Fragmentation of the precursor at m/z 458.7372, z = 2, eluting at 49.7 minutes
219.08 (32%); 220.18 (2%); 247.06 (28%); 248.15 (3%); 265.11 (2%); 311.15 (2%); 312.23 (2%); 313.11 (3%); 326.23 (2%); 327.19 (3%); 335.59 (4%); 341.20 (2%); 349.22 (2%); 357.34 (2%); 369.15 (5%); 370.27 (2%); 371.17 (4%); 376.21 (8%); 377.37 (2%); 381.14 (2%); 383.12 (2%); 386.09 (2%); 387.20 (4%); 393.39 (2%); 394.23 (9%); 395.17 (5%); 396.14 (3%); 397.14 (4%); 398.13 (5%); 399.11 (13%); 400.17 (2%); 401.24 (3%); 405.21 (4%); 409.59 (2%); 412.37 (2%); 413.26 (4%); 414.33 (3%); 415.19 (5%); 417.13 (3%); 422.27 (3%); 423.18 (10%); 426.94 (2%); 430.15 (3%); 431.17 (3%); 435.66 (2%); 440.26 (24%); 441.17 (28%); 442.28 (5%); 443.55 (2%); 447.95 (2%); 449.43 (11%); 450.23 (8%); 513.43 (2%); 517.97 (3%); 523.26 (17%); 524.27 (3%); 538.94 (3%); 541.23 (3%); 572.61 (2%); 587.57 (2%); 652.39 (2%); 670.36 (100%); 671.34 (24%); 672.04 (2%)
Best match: FVFFSNR
How sure: 75%
Fragment annotation:
523.26 → y4
670.36 → y5 +F
247.06 → b2 +FV
394.23 → b3 +F
541.23 → b4 +F
219.08 → a2
524.27 → y4 iso1
671.34 → y5 iso1

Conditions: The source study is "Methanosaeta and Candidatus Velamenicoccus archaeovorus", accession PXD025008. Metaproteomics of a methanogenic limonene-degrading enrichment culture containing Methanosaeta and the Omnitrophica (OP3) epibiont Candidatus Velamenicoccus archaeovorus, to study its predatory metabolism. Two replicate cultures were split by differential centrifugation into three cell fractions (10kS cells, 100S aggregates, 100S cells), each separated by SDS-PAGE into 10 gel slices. The sample: run type: fraction series; organism: Methanosaeta and Candidatus Velamenicoccus archaeovorus (enrichment culture); material: cells; medium: methanogenic medium with limonene as carbon source; fraction: gel slice 02. Peptides were generated by digestion with trypsin. Recorded with CID fragmentation (instrument: LTQ Orbitrap Velos). Fragment tolerance: 0.5 m/z.